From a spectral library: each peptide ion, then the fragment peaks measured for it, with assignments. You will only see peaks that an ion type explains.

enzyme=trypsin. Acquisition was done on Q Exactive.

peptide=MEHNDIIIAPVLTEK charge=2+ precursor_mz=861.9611
-----
104.053 4 [imm M]
110.072 100 [imm H]
129.103 28 [y1-H2O]
130.087 18 [y1-NH3]
141.103 4 [int(AP-CO)]
147.113 28 [y1]
157.135 2 [int(IA-CO)]
169.098 16 [int(AP)]
169.134 21 [int(PV-CO)]
185.129 4 [int(IA)]
187.145 3 [int(LT-CO)]
197.129 33 [int(PV)]
199.181 3 [int(II-CO)]
203.103 4 [int(TE-CO)]
215.139 11 [int(LT)]
227.175 6 [int(II)]
230.078 4 [int(ND)]
231.099 2 [int(TE)]
233.096 4 [a2]
249.099 8 [int(EH-H2O)]
252.109 20 [int(HN)]
258.145 22 [y2-H2O]
267.109 11 [int(EH)]
268.166 10 [int(APV)]
276.156 19 [y2]
282.182 6 [int(IAP)]
310.213 14 [int(PVL)]
342.203 4 [int(DII)]
343.162 19 [int(NDI)]
359.192 4 [y3-H2O]
367.137 26 [int(HND)]
377.203 45 [y3]
380.138 17 [b3-H2O]
381.251 5 [int(IAPV)]
395.265 3 [int(IIAP)]
398.151 35 [b3]
411.264 4 [int(PVLT)]
427.198 3 [b7++]
456.245 14 [int(NDII)]
472.279 2 [y4-H2O]
480.220 11 [int(HNDI)]
490.287 31 [y4]
496.176 4 [int(EHND)]
512.194 9 [b4]
519.257 4 [b9++]
540.300 5 [int(PVLTE)]
610.187 3 [b5-NH3]
627.219 49 [b5]
668.391 3 [y6-H2O]
686.409 60 [y6]
712.307 14 [a6]
722.299 3 [b6-H2O]
723.285 5 [b6-NH3]
731.917 3 [y13++]
740.306 35 [b6]
757.451 37 [y7]
853.390 29 [b7]
870.530 14 [y8]
966.469 9 [b8]
983.603 12 [y9]
1037.506 21 [b9]
-----
Posterior probability: 99%

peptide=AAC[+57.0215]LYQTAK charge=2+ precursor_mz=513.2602
-----
101.072 8 [imm Q]
115.087 81 [a2]
129.103 61 [y1-H2O]
130.086 28 [y1-NH3]
133.044 87 [imm C(cam)]
136.076 100 [imm Y]
143.082 18 [b2]
147.113 60 [y1]
200.140 10 [y2-H2O]
218.152 8 [y2]
303.113 15 [b3]
319.197 34 [y3]
429.240 11 [y4-H2O]
447.255 17 [y4]
610.324 40 [y5]
-----
Posterior probability: 99%

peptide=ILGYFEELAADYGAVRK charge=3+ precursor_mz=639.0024
-----
102.056 20 [imm E]
120.081 100 [imm F]
129.103 26 [y1-H2O]
130.087 8 [y1-NH3]
136.076 64 [imm Y]
147.113 14 [y1]
199.181 33 [a2]
227.176 11 [b2]
228.134 6 [int(GAV)]
256.166 6 [int(LAA)]
406.163 7 [int(FEE)]
530.342 6 [y5]
693.407 16 [y6]
808.433 5 [y7]
879.476 10 [y8]
950.500 19 [y9]
1192.633 7 [y11]
-----
Posterior probability: 90%

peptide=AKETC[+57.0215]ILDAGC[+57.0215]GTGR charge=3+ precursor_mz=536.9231
-----
101.071 13 [int(AG-CO)]
112.087 8 [imm R-NH3]
129.067 5 [int(AG)]
133.044 39 [imm C(cam)]
158.093 14 [y1-NH3]
175.120 27 [y1]
183.113 7 [b2-NH3]
187.072 12 [int(DA)]
200.140 15 [b2]
201.124 6 [int(LD-CO)]
203.103 3 [int(ET-CO)]
213.088 3 [int(ET-H2O)]
215.115 10 [y2-NH3]
218.060 9 [int(GC[+57.0215])]
229.119 12 [int(LD)]
231.096 2 [int(ET)]
232.141 12 [y2]
246.127 14 [int(C[+57.0215]I-CO)]
262.086 10 [int(TC[+57.0215])]
266.620 7 [y5-H2O++]
267.110 4 [y5-NH3++]
274.122 4 [int(C[+57.0215]I)]
311.172 6 [b3-H2O]
316.162 5 [y3-NH3]
319.106 3 [int(C[+57.0215]GT)]
329.183 13 [b3]
333.190 12 [y3]
372.200 3 [y4-H2O]
373.118 14 [int(ETC[+57.0215]-H2O)]
373.183 7 [y4-NH3]
375.171 4 [int(TC[+57.0215]I)]
390.211 82 [y4]
391.129 10 [int(ETC[+57.0215])]
413.204 2 [b4-NH3]
430.229 7 [b4]
519.225 3 [int(KETC[+57.0215])]
533.213 6 [y5-NH3]
550.241 46 [y5]
572.246 10 [b5-H2O]
590.260 38 [b5]
607.265 100 [y6]
660.294 3 [y7-H2O]
678.300 72 [y7]
685.337 7 [b6-H2O]
703.346 33 [b6]
793.327 82 [y8]
906.413 10 [y9]
931.462 5 [b8]
-----
Posterior probability: 99%

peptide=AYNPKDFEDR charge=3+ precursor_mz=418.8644
-----
101.108 3 [imm K]
120.081 19 [imm F]
136.076 100 [imm Y]
158.093 4 [y1-NH3]
175.119 27 [y1]
207.113 35 [a2]
235.108 8 [b2]
273.120 3 [y2-NH3]
290.147 14 [y2]
341.184 3 [int(PKD)]
566.259 25 [y4]
681.285 49 [y5]
809.377 29 [y6]
906.434 34 [y7]
-----
Posterior probability: 99%